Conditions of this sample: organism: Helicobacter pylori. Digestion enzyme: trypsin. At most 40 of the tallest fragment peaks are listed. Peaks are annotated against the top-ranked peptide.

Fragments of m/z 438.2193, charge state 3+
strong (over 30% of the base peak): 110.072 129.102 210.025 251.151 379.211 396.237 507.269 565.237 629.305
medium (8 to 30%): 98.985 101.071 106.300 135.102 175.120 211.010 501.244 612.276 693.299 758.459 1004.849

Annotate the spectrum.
{"y1+": 175.120, "y4+": 565.237, "y5+": 693.299, "b2+": 251.151, "b3+": 379.211, "b4+": 507.269, "y4-CH4SO+": 501.244, "y5-CH4SO+": 629.305, "immonium Q": 101.071, "immonium H": 110.072}

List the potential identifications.
1. HLQQLQNM[+15.9949]ER (99%)

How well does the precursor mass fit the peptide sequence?
Computed m/z 438.2191, giving +0.5 ppm error.

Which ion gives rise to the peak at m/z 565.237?
The peak at m/z 565.237 belongs to y4+, i.e. the last 4 residues (NMER), charge 1+.